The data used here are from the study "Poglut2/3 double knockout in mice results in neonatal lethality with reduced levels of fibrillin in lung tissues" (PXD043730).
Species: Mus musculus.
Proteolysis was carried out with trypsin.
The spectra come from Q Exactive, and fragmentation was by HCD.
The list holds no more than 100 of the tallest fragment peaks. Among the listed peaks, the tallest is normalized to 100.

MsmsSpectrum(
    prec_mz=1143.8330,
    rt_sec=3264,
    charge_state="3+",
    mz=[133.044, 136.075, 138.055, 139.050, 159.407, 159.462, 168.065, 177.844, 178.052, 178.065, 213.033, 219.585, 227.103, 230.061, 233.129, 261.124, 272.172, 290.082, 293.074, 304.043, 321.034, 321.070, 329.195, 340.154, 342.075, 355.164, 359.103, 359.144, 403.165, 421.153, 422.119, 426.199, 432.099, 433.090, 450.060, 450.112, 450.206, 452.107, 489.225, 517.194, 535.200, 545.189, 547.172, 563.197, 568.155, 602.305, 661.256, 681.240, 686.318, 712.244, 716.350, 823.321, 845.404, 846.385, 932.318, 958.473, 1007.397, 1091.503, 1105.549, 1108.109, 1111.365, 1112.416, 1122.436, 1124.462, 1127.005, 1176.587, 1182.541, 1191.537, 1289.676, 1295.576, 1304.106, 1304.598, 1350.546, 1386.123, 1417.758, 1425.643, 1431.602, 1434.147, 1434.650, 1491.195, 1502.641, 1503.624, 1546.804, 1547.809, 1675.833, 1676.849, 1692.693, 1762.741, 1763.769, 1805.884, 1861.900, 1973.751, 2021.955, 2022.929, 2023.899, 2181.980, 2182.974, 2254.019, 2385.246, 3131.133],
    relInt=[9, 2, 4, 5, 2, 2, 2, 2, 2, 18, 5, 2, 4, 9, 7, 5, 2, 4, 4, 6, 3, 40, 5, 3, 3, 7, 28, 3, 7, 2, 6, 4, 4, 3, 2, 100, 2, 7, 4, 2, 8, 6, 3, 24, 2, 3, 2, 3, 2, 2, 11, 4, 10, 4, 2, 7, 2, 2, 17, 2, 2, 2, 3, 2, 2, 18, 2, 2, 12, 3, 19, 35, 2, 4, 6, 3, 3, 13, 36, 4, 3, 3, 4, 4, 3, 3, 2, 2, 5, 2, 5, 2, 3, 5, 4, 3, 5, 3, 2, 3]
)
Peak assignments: 272.172 y2 | 329.195 y3 | 489.225 y4 | 602.305 y5 | 716.350 y6 | 845.404 y7 | 958.473 y8 | 1105.549 y9 | 1176.587 y10 | 1289.676 y11 | 1417.758 y12 | 1546.804 y13 | 1675.833 y14 | 1861.900 y16 | 2021.955 y17 | 2181.980 y18 | 1091.503 y18^2+ | 1127.005 y19^2+ | 1304.106 y22^2+ | 1434.147 y24^2+ | 321.070 b2 | 450.112 b3 | 563.197 b4 | 823.321 b6 | 1182.541 y20-NH3^2+ | 1295.576 y22-NH3^2+ | 1425.643 y24-NH3^2+ | 432.099 b3-H2O | 545.189 b4-H2O | 133.044 a1 | 293.074 a2 | 422.119 a3 | 535.200 a4 | 227.103 int(PE) | 233.129 int(PY-CO) | 261.124 int(PY) | 290.082 int(C[Carbamidomethyl]E) | 355.164 int(PEQ) | 403.165 int(C[Carbamidomethyl]EL) | 426.199 int(PEQA) | 686.318 int(PYPEQA) | 136.075 imm. Y | 1304.598 y22^2+ iso1 | 1434.650 y24^2+ iso1 | 1547.809 y13 iso1 | 1676.849 y14 iso1 | 2182.974 y18 iso1
Candidate: C[Carbamidomethyl]C[Carbamidomethyl]ELPYPEQAC[Carbamidomethyl]C[Carbamidomethyl]GEEEKLAFIENLC[Carbamidomethyl]GPR - confident
Modifications: carbamidomethylation on C1, carbamidomethylation on C2, carbamidomethylation on C11, carbamidomethylation on C12 and carbamidomethylation on C25 | Precursor neutral mass: 3428.477 Da | Order taken from the database: P5-Y6, P7-Q9, G13-E14, P27-R28